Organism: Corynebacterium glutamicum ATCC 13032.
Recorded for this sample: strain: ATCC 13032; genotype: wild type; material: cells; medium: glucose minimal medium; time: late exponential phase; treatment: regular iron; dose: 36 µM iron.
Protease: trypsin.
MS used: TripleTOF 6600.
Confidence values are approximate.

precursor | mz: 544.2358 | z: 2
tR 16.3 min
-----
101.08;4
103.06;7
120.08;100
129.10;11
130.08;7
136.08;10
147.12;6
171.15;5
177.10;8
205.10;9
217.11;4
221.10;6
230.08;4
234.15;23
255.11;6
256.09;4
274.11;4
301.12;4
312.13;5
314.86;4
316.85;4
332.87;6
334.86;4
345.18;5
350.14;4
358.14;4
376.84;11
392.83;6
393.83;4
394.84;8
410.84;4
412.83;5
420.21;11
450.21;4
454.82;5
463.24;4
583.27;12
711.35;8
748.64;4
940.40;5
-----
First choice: FGGDGAYGESK, 0.99
Modified residues: none
Theoretical neutral mass: 1086.4618 Da
Error: -4.4 ppm
Intensity explained: 57%
Bonds covered: 5 of 10
From protein: 3-oxoacyl-(Acyl-carrier-protein) synthase (Cgl2495, Q8NMS0)
Taxon: Corynebacterium glutamicum
Stretches of unproven order: G3-A6, G8-E9, S10-K11
Matched peaks:
120.08	imm F
129.10	y1-H2O
136.08	imm Y
177.10	a2
205.10	b2
230.08	internal GGD
234.15	y2
345.18	y3-H2O
420.21	y4
583.27	y5
940.40	y10